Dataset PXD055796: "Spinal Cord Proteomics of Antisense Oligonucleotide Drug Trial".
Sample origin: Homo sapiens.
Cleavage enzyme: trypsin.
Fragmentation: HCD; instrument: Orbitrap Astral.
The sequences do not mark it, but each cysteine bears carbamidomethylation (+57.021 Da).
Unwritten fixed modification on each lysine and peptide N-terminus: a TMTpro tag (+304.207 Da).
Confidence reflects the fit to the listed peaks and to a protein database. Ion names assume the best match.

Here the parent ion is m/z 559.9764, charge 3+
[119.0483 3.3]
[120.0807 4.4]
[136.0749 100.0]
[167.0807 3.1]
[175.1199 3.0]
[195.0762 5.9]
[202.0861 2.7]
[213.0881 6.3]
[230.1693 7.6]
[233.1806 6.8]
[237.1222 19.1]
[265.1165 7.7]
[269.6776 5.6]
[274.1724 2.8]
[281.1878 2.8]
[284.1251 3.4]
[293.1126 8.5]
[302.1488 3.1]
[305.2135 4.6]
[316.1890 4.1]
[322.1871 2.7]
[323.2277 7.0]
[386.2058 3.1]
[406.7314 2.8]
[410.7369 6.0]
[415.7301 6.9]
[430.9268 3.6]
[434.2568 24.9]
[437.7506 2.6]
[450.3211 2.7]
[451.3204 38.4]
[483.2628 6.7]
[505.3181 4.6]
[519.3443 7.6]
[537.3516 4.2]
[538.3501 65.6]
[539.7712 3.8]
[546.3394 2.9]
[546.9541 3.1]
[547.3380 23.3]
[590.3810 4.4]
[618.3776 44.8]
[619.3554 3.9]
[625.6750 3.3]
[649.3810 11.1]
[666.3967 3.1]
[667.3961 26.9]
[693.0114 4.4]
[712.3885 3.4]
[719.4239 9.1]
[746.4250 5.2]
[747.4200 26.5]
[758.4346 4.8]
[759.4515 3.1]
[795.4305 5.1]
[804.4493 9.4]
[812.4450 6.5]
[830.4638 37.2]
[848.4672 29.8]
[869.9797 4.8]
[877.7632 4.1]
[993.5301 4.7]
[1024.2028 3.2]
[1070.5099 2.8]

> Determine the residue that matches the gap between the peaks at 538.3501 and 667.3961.
The match is glutamate (E): gap 129.0460, residue mass 129.0426.

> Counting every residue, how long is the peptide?
It has 9 residues.

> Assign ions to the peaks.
{"451.3204": "y1", "538.3501": "y2", "269.6776": "y2++", "667.3961": "y3", "830.4638": "y4", "415.7301": "y4++", "434.2568": "b1", "547.3380": "b2", "618.3776": "b3", "747.4200": "b4", "848.4672": "b5", "649.3810": "y3-H2O", "812.4450": "y4-H2O", "406.7314": "y4-H2O++", "993.5301": "b6-H2O", "519.3443": "a2", "590.3810": "a3", "719.4239": "a4", "237.1222": "int(TY-CO)", "265.1165": "int(TY)", "293.1126": "int(YE)", "136.0749": "imm Y", "305.2135": "intact tag"}

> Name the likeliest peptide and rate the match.
ELAETYESK
Estimated probability: 0.99

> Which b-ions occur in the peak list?
b1, b2, b3, b4 and b5.